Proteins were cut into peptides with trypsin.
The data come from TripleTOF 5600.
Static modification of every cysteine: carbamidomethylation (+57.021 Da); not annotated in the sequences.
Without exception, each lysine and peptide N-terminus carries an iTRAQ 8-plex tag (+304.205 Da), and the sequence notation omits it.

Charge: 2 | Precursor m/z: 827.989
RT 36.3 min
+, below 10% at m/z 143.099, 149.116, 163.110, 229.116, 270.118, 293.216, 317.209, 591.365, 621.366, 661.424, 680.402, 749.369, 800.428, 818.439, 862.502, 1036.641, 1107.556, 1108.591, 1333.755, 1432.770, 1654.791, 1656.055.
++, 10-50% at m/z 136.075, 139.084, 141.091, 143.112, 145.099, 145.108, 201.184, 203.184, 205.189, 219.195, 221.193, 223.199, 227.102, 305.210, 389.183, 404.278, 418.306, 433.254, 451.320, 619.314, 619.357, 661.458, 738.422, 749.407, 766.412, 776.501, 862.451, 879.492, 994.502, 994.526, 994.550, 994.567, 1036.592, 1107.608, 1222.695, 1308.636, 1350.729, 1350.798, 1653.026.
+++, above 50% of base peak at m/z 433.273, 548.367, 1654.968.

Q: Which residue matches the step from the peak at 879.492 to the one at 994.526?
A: Taking the difference yields 115.034, in agreement with aspartate (D), residue mass 115.027.

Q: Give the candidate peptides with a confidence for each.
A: QWFLDLPK
Posterior probability: 99%

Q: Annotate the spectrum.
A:
tag ion: 305.210
b1: 433.273
y1: 451.320
y2: 548.367
a2: 591.365
b2: 619.357
y3: 661.458
a3: 738.422
b3-NH3: 749.407
b3: 766.412
b4: 879.492
b5: 994.526
y6: 1036.641
b6: 1107.608
y7: 1222.695
parent: 1654.968

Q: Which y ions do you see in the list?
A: y1, y2, y3, y6 and y7.

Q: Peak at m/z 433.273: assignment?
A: Peak m/z 433.273 -> b1: the first residue (Q), charge 1+.